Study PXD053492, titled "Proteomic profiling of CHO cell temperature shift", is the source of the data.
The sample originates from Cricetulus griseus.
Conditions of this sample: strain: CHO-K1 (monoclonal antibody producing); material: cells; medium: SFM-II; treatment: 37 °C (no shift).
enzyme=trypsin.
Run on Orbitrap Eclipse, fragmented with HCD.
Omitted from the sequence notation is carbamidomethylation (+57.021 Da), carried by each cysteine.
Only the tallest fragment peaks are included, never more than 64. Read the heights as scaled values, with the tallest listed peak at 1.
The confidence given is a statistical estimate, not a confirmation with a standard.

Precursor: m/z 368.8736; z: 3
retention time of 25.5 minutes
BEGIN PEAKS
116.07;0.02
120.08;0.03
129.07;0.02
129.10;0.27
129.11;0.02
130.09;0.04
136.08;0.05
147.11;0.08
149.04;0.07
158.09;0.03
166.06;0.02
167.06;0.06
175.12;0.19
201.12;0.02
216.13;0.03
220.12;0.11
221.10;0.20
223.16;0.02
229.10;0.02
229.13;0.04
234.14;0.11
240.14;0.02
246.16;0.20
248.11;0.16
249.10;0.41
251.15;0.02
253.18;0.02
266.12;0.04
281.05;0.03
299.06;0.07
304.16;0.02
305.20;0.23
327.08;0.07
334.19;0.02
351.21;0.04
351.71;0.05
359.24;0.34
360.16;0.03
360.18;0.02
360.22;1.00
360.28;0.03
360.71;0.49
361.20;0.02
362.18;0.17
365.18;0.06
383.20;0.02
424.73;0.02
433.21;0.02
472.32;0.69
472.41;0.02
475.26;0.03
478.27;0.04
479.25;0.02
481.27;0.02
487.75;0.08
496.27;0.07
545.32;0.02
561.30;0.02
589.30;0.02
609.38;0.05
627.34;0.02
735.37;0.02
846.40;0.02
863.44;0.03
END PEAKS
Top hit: IKQEQLMSK (prob. 90%)
Elemental formula: C47H85N13O15S; Calculated monoisotopic mass: 1103.6009 Da; Precursor mass error: -1.7 ppm; Source protein: Small ribosomal subunit protein uS15m (Mrps15, A0A9J7GMX5); Protein positions: 131-139; Protein's organism: Cricetulus griseus; Residues whose order the peaks leave open: E4-Q5
Ions assigned:
| m/z | ion |
|---|---|
| 147.11 | y1+ +K |
| 234.14 | y2+ +S |
| 365.18 | y3+ +M |
| 478.27 | y4+ +L |
| 735.37 | y6+ +EQ |
| 863.44 | y7+ +Q |
| 496.27 | y8++ +K |
| 627.34 | b5+ |
| 129.10 | y1-H2O+ |
| 130.09 | y1-NH3+ |
| 216.13 | y2-H2O+ |
| 589.30 | y5-NH3+ |
| 846.40 | y7-NH3+ |
| 487.75 | y8-NH3++ |
| 481.27 | b4-H2O+ |